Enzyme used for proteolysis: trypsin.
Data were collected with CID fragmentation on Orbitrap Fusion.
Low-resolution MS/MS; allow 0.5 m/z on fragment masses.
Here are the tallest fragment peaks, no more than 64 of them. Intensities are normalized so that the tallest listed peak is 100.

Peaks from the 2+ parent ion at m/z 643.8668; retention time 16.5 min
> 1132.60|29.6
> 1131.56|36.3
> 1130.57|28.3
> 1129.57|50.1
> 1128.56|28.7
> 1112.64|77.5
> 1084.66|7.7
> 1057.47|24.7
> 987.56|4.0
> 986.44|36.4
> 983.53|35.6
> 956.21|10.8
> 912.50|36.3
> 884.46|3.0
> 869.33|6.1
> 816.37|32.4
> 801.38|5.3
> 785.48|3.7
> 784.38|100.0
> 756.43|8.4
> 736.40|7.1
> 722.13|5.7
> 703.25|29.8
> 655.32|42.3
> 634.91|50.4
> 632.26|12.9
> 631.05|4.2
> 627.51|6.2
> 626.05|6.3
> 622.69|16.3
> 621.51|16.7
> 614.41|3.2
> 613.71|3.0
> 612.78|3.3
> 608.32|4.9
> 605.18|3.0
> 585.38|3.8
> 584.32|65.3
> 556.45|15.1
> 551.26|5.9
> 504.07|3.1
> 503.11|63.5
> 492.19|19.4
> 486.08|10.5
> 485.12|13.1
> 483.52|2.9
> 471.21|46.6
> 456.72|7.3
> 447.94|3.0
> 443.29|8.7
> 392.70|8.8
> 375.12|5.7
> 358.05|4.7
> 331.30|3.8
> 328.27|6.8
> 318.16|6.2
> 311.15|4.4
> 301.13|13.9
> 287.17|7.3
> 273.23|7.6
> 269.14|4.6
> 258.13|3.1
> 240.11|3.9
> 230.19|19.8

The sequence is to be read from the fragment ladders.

The precursor appears at m/z 643.8668 with charge 2+; its neutral mass is 1285.719 Da.

We read the y series from the C-terminus, starting from water plus a proton (19.018):
y? 375.12: +356.10 = a gap (residues unknown)
y? 503.11: +127.99 = Q
y? 632.26: +129.15 = E
y? 703.25: +70.99 = A
y? 816.37: +113.12 = L/I
y? 986.44: +170.07 = a gap that fits A + V, or G + L/I (order open)
Delta mass, final y ion to intact peptide (MH+): 300.29 = A with the terminal +229.16

b series (read from the N-terminus; start 1.007, a proton):
b1 301.13: +300.12 = A with the terminal +229.16
b? 471.21: +170.08 = a gap that fits A + V, or G + L/I (order open)
b? 584.32: +113.11 = L/I
b? 655.32: +71.00 = A
b? 784.38: +129.06 = E
b? 912.50: +128.12 = Q
b? 983.53: +71.03 = A
b? 1112.64: +129.11 = E
(MH+ - H2O) less the final b ion: 156.08 = R

Result: (+229.16)-A[170.08]LAEQAER, incomplete where a mass is shown. Each L may be isoleucine.

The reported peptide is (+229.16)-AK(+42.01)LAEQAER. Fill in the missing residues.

The gap of 170.08 is K(+42.01), calculated 170.106.
Total: 1285.719 Da calculated, 1285.719 Da from the precursor.

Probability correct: 99%
Identified fragments: 273.23 (a1), 301.13 (b1), 358.05 (y3-17), 375.12 (y3), 392.70 (b5^2), 443.29 (a2), 471.21 (b2), 492.19 (b7^2), 503.11 (y4), 504.07 (y4+i), 556.45 (a3), 584.32 (b3), 585.38 (b3+i), 632.26 (y5), 634.91 (prec-18^2), 655.32 (b4), 703.25 (y6), 756.43 (a5), 784.38 (b5), 785.48 (b5+i), 816.37 (y7), 884.46 (a6), 912.50 (b6), 983.53 (b7), 986.44 (y8), 987.56 (y8+i), 1112.64 (b8)